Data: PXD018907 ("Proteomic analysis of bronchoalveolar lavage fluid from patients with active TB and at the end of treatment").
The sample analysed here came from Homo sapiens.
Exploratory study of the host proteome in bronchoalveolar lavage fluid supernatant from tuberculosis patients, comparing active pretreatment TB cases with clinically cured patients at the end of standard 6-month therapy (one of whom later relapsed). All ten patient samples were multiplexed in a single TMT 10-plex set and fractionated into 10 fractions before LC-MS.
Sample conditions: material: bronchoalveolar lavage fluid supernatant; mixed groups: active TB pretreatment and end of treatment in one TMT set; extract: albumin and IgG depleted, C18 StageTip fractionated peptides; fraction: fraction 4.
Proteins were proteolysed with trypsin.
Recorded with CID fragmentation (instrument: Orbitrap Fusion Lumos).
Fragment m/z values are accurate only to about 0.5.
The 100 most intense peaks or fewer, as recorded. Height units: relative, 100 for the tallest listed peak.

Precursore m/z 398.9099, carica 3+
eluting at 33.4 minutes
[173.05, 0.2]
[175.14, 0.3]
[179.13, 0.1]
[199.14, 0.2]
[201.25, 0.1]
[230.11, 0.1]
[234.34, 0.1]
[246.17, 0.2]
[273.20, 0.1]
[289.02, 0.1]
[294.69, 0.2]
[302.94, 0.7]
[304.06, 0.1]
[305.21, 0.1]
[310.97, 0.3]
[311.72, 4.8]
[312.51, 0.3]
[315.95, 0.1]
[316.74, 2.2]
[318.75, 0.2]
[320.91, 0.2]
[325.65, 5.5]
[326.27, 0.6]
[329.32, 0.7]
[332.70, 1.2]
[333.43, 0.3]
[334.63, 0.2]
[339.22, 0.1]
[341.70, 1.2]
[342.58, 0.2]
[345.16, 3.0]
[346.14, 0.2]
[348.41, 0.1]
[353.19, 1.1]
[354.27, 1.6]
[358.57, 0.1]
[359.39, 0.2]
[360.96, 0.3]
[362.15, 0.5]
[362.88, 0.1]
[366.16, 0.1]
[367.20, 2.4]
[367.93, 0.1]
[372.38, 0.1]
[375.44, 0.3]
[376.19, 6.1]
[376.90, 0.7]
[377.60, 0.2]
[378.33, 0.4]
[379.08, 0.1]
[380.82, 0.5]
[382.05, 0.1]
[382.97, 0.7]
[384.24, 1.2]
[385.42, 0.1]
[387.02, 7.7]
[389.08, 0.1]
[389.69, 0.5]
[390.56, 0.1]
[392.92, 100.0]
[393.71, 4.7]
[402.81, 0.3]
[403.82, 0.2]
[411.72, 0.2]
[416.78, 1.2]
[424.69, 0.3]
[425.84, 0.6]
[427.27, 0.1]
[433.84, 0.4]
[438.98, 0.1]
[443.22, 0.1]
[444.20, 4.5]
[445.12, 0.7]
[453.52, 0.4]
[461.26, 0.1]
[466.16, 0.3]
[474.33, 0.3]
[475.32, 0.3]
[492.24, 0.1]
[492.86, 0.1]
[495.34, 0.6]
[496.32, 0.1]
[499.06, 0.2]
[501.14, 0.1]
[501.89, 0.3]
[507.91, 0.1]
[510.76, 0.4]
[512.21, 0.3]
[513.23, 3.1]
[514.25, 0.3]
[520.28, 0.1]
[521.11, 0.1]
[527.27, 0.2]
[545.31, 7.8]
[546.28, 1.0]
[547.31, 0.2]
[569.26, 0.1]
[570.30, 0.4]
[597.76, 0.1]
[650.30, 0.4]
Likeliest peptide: (tmt)-VPSHTVVAR
Probability: 0.98
Modified residues: a TMT 6/10/11-plex tag on the N-terminus; Mass error: -0.4 ppm; Bond coverage: 4 of 8; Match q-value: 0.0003; Source protein: Serotransferrin (TF, P02787); Taxon: Homo sapiens; Precursor neutral mass: 1193.708 Da; Peptide ends: one end was not made by the enzyme
Ions assigned: 316.74 -> b4-H2O^2, 325.65 -> b4^2, 345.16 -> y3, 367.20 -> b5-H2O^2, 392.92 -> prec-H2O^3, 444.20 -> y4, 445.12 -> y4 M+1, 513.23 -> b3, 514.25 -> b3 M+1, 545.31 -> y5, 546.28 -> y5 M+1